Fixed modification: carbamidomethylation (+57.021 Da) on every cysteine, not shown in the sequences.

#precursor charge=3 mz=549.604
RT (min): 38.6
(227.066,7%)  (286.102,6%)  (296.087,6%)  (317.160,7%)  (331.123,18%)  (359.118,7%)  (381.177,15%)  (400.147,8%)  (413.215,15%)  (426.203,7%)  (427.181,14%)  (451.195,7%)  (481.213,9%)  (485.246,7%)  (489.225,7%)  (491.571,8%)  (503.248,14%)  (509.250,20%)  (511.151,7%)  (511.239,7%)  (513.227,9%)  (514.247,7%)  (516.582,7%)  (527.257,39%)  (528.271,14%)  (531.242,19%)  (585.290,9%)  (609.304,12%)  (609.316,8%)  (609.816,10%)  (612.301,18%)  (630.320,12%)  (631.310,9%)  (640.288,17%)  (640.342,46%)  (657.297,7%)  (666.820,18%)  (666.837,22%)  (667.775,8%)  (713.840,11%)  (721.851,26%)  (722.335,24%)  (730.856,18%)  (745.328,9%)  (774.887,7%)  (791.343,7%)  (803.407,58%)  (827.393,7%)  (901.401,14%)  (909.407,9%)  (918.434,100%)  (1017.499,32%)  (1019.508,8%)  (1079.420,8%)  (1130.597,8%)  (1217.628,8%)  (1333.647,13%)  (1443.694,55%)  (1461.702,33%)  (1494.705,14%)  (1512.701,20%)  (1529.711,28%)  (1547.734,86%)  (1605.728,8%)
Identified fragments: 331.123 = int. SQD; 413.215 = y3; 509.250 = y8++; 516.582 = y13+++; 527.257 = y4; 609.316 = y10++; 609.816 = y10++ M+1; 612.301 = b6-H2O; 630.320 = b6; 640.342 = y5; 666.820 = y11++; 721.851 = y12-H2O++; 722.335 = y12-NH3++; 730.856 = y12++; 803.407 = y6; 827.393 = b8-NH3; 901.401 = y7-NH3; 918.434 = y7; 1017.499 = y8; 1130.597 = y9; 1217.628 = y10; 1443.694 = y12-NH3; 1529.711 = y13-H2O; 1547.734 = y13
Shortlist: {"VSQDSLVDYINEHK": 0.99}
Modifications: none
Theoretical neutral mass: 1645.7948 Da
Matched intensity: 61%
Backbone bonds with an ion: 11 of 13
Protein: 3-phosphoglycerate dehydrogenase (D1632_09050, A0A3M7LE32)
Location: 29-42
Species: Chryseobacterium nematophagum
Observed mass: 1645.790 Da

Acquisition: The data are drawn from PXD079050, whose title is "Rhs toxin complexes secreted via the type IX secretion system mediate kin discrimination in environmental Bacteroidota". Species: Chryseobacterium nematophagum. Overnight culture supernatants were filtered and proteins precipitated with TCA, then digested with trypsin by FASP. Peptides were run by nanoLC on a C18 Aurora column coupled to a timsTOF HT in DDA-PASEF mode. Recorded for this sample: material: culture supernatant (secreted proteins); genotype: wild type; time: overnight culture; extract: TCA precipitation. Digestion enzyme: trypsin. Instrument used: timsTOF HT.